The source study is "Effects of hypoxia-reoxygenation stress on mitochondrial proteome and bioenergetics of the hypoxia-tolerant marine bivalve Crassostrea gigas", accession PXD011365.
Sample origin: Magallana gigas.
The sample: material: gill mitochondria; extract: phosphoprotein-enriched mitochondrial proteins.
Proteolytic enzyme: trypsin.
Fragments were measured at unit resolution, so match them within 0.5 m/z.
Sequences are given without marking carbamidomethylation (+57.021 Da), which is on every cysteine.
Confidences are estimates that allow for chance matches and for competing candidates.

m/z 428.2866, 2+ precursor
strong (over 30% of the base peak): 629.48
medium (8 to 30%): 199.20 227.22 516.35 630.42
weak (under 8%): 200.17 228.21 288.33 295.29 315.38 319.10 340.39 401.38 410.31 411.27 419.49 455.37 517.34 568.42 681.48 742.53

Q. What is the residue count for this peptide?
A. Residue count: 7.

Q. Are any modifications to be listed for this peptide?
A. No.

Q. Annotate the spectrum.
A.
288.33  y2
401.38  y3
516.35  y4
629.48  y5
742.53  y6
227.22  b2
340.39  b3
455.37  b4
568.42  b5
681.48  b6
199.20  a2
517.34  y4 isotope
630.42  y5 isotope

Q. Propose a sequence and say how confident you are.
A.
1) LLLDLLR | 98%

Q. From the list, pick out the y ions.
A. y2, y3, y4, y5 and y6.

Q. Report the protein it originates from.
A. Neprilysin (A0A8W8K109), residues 209 to 215; the same sequence is also encoded elsewhere (other genes: 5).

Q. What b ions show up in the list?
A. b2, b3, b4, b5 and b6.